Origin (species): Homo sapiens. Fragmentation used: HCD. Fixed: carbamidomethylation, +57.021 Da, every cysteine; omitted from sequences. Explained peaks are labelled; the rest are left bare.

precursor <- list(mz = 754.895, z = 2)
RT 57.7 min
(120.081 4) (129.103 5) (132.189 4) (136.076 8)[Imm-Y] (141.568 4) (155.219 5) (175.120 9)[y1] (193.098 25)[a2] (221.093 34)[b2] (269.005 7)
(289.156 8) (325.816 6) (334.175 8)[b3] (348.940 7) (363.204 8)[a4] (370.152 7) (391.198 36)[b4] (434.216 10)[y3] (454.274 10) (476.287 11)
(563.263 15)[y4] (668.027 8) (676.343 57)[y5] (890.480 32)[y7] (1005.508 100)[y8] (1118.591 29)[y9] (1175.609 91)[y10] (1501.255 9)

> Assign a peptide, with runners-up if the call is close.
GYIGIDTIIEQMR
Assignment confidence: 99%

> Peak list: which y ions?
y1, y3, y4, y5, y7, y8, y9 and y10.

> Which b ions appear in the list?
b2, b3 and b4.

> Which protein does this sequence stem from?
Neuronal-specific septin-3 (SEPTIN3, Q9UH03), residues 40 to 52.